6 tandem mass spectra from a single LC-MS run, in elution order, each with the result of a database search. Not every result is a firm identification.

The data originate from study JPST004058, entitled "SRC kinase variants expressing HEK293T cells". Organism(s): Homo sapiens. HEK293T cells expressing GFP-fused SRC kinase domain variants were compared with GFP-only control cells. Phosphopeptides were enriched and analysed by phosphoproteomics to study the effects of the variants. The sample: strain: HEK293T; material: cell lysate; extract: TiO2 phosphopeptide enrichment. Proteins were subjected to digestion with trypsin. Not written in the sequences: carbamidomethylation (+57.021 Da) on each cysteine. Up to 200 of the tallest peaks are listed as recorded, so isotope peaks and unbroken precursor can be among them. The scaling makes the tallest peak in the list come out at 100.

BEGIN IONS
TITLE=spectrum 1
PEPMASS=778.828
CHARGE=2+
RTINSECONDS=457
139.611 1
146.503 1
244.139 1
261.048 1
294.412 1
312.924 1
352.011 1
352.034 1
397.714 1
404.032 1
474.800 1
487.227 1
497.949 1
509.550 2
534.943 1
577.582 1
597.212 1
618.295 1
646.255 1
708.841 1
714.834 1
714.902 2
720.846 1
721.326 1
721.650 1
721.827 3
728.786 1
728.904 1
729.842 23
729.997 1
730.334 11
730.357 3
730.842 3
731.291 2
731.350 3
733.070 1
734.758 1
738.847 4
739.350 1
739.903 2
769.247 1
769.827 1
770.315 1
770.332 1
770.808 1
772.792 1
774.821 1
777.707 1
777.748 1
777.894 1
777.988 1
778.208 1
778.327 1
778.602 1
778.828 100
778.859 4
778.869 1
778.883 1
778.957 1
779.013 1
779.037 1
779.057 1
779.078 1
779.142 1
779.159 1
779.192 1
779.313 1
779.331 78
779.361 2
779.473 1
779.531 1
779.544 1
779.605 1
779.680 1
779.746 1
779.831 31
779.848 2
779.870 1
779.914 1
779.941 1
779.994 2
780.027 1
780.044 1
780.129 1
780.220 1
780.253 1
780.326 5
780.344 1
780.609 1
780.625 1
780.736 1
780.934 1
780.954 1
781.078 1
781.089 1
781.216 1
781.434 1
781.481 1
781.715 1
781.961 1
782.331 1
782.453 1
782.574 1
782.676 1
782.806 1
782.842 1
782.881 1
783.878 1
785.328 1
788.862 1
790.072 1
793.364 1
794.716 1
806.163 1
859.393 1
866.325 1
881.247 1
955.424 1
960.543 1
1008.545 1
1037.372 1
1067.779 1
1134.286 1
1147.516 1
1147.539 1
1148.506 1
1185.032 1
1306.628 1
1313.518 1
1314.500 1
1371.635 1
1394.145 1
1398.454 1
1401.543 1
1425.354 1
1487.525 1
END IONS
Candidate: RSSGENVENNS(ph)QR
Conf.: 55%
Competing matches: RSS(ph)GENVENNSQR (30%)
The fragments leave the site open.
Species: Homo sapiens
Fragment matches, taking the likeliest candidate: 244.139 is b2, 487.227 is b9 2+, 729.842 is prec-H3PO4 2+, 730.357 is b7, 769.827 is prec-H2O 2+, 770.315 is prec-NH3 2+, 770.332 is prec-H2O 2+ 13C, 778.828 is prec 2+, 859.393 is b8, 955.424 is b9-H2O, 1313.518 is y11

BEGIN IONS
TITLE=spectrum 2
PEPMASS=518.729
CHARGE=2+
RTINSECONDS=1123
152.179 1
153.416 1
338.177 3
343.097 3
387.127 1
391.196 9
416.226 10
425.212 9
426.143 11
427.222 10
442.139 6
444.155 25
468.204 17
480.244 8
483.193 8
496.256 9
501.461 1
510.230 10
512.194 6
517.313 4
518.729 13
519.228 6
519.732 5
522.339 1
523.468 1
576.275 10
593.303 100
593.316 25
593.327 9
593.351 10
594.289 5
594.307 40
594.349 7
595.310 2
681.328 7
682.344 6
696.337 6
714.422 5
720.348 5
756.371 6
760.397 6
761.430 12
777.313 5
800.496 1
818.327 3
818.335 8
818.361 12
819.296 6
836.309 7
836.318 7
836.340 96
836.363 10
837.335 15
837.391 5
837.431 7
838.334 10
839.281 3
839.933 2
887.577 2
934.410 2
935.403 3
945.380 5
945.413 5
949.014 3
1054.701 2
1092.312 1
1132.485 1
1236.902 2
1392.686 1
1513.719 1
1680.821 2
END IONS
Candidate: TVY(ph)PASYR
Conf.: 99%
Formula: C44H66N11O16P | Species: Homo sapiens
Fragment matches: 338.177 is y2, 425.212 is y3, 426.143 is b3-H2O, 444.155 is b3, 468.204 is y7 2+, 496.256 is y4, 518.729 is prec 2+, 519.228 is prec 2+ 13C, 519.732 is prec 2+ 13C2, 576.275 is y5-NH3, 593.303 is y5, 818.327 is y6-H2O, 819.296 is y6-NH3, 836.340 is y6, 935.403 is y7

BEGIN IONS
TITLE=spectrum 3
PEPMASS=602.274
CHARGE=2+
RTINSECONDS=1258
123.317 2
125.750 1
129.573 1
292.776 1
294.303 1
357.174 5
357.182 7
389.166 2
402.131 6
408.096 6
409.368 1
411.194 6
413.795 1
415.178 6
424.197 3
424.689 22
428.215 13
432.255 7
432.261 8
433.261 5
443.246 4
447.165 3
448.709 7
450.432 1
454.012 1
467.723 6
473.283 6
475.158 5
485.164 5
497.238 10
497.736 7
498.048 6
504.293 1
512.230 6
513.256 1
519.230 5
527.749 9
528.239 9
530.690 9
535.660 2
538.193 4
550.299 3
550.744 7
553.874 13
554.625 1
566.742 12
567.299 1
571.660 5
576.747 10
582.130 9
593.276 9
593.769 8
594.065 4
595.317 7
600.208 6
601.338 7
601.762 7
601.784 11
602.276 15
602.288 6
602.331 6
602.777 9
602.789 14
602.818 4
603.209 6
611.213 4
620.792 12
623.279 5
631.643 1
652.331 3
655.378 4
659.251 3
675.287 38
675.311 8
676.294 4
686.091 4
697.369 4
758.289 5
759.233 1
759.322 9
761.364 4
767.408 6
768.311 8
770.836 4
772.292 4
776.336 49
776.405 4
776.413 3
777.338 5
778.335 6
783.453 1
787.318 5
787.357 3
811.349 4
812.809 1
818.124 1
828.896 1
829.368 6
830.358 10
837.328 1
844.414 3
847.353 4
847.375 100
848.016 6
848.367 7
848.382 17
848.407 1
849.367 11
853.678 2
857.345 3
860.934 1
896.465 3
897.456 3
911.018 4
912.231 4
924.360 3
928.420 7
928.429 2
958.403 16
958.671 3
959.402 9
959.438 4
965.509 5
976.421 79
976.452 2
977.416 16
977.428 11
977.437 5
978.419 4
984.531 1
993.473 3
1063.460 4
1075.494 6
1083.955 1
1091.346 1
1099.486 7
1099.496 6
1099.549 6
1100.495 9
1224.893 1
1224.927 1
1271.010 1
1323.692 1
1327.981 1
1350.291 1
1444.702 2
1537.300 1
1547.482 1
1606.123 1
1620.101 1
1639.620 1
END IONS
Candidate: NLEATY(ph)GTVR
Conf.: 99%
Formula: C48H79N14O20P | Species: Homo sapiens
Fragment matches: 357.174 is b3, 411.194 is b4-NH3, 415.178 is y7-H2O 2+, 424.197 is y7 2+, 428.215 is b4, 432.255 is y4, 512.230 is b5-NH3, 593.276 is prec-H2O 2+, 593.769 is prec-NH3 2+, 602.276 is prec 2+, 602.777 is prec 2+ 13C, 675.287 is y5, 676.294 is y5 13C, 772.292 is b6, 776.336 is y6, 777.338 is y6 13C, 829.368 is y7-H2O, 830.358 is y7-NH3, 847.375 is y7, 848.382 is y7 13C, 958.403 is y8-H2O, 959.402 is y8-H2O 13C, 976.421 is y8, 977.416 is y8 13C, 977.428 is y8 13C, 978.419 is y8 13C2

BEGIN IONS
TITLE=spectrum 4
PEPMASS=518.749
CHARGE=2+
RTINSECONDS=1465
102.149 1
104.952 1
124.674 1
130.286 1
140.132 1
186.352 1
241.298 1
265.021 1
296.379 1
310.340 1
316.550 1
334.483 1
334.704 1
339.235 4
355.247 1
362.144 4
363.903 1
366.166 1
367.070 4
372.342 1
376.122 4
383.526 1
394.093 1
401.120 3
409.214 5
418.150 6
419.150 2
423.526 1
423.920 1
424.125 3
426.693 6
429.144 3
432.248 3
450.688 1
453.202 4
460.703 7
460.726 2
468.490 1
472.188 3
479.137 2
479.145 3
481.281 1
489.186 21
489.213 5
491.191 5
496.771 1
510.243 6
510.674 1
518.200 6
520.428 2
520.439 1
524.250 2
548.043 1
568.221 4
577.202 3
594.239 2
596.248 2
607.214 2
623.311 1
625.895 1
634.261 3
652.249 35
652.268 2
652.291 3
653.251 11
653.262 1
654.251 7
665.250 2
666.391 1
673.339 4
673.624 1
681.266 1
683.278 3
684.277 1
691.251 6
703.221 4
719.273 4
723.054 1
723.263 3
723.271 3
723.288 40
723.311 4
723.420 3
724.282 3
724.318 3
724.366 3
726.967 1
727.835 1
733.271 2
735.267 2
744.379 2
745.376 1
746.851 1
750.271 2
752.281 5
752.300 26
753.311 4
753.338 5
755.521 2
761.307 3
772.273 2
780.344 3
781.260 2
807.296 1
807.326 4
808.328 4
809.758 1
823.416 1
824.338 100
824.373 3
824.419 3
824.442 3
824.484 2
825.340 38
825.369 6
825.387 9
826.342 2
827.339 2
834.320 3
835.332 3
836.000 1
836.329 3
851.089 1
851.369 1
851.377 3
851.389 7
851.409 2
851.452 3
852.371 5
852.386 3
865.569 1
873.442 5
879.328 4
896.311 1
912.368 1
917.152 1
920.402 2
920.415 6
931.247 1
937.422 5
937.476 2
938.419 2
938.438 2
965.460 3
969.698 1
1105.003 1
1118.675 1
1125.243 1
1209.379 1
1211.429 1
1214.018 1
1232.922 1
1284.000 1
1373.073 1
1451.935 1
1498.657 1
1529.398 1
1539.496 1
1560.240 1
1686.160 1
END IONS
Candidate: VLTAYAY(ph)R
Conf.: 99%
Formula: C45H70N11O15P | Species: Homo sapiens
Fragment matches: 362.144 is y5 2+, 401.120 is y2-NH3, 418.150 is y2, 419.150 is y2 13C, 460.703 is y7-NH3 2+, 489.186 is y3, 510.243 is prec-NH3 2+, 652.249 is y4, 653.251 is y4 13C, 654.251 is y4 13C2, 723.288 is y5, 824.338 is y6, 920.402 is y7-NH3, 937.422 is y7, 938.419 is y7 13C

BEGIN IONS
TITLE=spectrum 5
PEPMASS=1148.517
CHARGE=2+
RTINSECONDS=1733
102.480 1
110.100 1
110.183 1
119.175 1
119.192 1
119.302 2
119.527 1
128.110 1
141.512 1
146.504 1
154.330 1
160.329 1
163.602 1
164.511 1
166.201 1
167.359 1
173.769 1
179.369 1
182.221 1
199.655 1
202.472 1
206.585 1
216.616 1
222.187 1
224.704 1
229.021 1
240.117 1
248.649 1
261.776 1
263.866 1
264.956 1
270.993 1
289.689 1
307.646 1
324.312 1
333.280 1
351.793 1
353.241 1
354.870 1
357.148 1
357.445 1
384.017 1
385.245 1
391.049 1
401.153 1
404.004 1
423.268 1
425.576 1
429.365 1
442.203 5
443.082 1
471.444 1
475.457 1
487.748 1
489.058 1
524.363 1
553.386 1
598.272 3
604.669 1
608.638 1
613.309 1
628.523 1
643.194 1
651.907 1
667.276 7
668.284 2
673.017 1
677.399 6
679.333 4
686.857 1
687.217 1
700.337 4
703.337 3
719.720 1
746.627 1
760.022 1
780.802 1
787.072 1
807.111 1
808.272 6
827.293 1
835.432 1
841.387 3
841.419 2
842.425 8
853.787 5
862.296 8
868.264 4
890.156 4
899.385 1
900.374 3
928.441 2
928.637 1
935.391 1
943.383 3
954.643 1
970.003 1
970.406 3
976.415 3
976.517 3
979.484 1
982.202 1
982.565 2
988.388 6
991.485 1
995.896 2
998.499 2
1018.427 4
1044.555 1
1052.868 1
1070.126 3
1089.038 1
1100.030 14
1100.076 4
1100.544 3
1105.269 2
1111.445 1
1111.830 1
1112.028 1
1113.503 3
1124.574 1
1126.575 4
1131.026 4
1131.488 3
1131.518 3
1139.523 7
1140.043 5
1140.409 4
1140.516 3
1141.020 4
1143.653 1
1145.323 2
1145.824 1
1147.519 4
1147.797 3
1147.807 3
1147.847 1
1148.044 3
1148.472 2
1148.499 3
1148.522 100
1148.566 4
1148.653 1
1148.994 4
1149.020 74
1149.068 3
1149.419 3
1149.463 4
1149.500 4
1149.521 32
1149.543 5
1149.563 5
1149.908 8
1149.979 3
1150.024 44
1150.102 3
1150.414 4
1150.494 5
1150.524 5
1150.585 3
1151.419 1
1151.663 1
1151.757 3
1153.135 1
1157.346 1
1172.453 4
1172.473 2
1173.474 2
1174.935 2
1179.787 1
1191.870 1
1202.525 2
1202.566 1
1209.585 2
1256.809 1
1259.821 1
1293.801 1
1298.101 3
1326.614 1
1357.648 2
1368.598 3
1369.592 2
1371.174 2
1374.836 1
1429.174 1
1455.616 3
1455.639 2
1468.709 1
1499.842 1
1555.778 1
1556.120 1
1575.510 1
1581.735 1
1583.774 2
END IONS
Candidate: QQTQQVQSPVDSATMS(ph)PVER
Conf.: 90%
Formula: C90H151N28O38PS | Species: Homo sapiens
Fragment matches: 667.276 is y5, 668.284 is y5 13C, 679.333 is y13-H3PO4 2+, 700.337 is y6-H3PO4, 841.419 is b7, 899.385 is y7, 928.441 is b8, 970.406 is y8, 1124.574 is b10, 1139.523 is prec-H2O 2+, 1148.522 is prec 2+, 1172.473 is y10, 1173.474 is y10 13C, 1326.614 is b12, 1357.648 is y13-H3PO4, 1368.598 is y12, 1369.592 is y12 13C, 1455.616 is y13

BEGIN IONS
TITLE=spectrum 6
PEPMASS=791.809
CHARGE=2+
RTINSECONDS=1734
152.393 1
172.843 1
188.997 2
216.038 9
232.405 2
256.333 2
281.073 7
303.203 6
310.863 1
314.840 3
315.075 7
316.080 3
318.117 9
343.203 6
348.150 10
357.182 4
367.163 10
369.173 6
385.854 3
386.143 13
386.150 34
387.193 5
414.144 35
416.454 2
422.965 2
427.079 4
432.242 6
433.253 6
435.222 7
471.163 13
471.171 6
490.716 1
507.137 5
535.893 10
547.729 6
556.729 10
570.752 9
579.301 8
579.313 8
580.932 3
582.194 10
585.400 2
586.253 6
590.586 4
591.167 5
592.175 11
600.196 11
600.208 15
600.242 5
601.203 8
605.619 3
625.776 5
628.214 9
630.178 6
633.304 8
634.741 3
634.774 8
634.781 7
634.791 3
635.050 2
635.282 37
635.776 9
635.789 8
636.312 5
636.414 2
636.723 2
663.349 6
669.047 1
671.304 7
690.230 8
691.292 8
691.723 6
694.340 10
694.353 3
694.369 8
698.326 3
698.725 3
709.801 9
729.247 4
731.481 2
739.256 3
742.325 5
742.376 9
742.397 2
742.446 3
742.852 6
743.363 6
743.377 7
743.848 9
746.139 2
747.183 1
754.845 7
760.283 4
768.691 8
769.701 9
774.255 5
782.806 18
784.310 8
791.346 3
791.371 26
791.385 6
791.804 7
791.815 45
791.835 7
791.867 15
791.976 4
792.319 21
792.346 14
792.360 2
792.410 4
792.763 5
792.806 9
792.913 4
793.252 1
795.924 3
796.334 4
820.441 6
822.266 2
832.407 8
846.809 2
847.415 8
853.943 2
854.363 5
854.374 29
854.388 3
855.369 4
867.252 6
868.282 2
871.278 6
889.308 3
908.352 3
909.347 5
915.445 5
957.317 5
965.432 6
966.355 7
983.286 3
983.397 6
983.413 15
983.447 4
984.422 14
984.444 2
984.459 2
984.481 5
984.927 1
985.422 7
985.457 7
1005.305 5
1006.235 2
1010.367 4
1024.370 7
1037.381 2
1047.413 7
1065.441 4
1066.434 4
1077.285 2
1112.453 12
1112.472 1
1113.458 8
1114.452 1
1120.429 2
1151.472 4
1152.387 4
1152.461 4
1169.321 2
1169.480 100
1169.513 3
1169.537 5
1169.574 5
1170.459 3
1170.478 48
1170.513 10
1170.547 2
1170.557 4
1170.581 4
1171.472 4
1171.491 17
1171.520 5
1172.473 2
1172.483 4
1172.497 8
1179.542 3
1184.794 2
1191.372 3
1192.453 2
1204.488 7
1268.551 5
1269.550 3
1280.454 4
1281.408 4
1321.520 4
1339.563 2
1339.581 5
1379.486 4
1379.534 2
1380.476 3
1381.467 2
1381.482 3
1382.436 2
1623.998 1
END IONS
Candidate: Y(ph)AVGEECDFEVGK
Conf.: 99%
Formula: C65H96N15O27PS | Species: Homo sapiens
Fragment matches: 216.038 is a1, 303.203 is y3, 315.075 is b2, 316.080 is b2 13C, 386.150 is a3, 414.144 is b3, 432.242 is y4, 471.163 is b4, 547.729 is y9-H2O 2+, 556.729 is y9 2+, 579.313 is y5, 582.194 is b5-H2O, 600.208 is b5, 625.776 is y11-H2O 2+, 634.774 is y11 2+, 694.340 is y6, 729.247 is b6, 782.806 is prec-H2O 2+, 791.804 is prec 2+, 854.374 is y7, 871.278 is b7-H2O, 983.413 is y8, 984.422 is y8 13C, 1112.453 is y9, 1113.458 is y9 13C, 1114.452 is y9 13C2, 1151.472 is y10-H2O, 1152.461 is y10-NH3, 1169.480 is y10, 1268.551 is y11, 1269.550 is y11 13C, 1339.581 is y12, 1379.486 is b11